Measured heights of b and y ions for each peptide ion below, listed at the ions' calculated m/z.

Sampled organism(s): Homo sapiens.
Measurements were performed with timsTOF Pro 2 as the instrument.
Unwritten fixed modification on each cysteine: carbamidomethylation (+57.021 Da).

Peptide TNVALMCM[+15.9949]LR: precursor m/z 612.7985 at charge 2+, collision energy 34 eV
• 386.203,558 b4+
• 435.238,469 y3+
• 499.287,399 b5+
• 595.269,806 y4+
• 630.328,488 b6+
• 726.310,326 y5+
• 839.394,225 y6+
• 910.431,1000 y7+
• 1009.499,171 y8+

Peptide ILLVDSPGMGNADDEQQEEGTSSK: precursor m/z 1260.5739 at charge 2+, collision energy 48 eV
• 227.175,755 b2+
• 554.355,619 b5+
• 641.387,1000 b6+
• 865.390,986 y8+
• 926.502,964 b9+
• 993.448,626 y9+
• 1122.491,503 y10+
• 1537.625,921 y14+

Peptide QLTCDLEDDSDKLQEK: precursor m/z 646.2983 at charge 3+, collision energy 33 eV
• 343.198,548 b3+
• 404.214,681 y3+
• 481.743,813 y8++
• 517.298,952 y4+
• 539.257,801 y9++
• 603.778,681 y10++
• 645.393,614 y5+
• 660.320,807 y11++
• 717.833,1000 y12++
• 731.339,663 b6+
• 760.420,72 y6+
• 797.849,970 y13++
• 847.452,603 y7+
• 848.373,897 y14++
• 904.915,235 y15++
• 962.479,621 y8+
• 1077.506,868 y9+
• 1206.548,542 y10+
• 1420.590,741 b12+